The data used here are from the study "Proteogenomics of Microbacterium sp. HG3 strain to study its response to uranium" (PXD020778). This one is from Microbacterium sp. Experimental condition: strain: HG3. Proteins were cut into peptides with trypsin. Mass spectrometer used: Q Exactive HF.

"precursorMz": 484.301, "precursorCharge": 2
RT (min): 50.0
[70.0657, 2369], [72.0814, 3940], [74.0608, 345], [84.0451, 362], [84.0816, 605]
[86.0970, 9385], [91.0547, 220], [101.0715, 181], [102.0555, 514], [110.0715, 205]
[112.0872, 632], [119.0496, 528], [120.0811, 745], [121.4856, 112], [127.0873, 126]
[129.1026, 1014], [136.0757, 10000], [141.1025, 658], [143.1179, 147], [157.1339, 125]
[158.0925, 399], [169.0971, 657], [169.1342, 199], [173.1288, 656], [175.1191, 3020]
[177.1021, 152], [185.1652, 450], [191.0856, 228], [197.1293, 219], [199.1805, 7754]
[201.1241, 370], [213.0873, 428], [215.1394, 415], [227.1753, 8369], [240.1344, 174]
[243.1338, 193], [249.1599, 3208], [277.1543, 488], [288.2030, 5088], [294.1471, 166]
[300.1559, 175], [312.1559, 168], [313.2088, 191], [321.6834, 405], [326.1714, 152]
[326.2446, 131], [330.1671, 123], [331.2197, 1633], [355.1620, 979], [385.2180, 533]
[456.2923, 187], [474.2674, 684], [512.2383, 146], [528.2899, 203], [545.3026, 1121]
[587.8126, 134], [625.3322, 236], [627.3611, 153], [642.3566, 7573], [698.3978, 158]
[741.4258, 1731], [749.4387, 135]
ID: LIVEQPLR
Match probability: 0.75
Could also be: none
Measured neutral mass: 966.587 Da
Assigned peaks: Imm-P = 70.0657, Imm-V = 72.0814, Imm-E-18 = 84.0451, Imm-L/I = 86.0970, Imm-Q = 101.0715, Imm-E = 102.0555, Imm-R-17 = 112.0872, y1-17 = 158.0925, y1 = 175.1191, a2 = 199.1805, b2 = 227.1753, y2 = 288.2030, y5^2 = 321.6834, b3 = 326.2446, internal EQP = 355.1620, y5-17 = 625.3322, y5 = 642.3566, y6 = 741.4258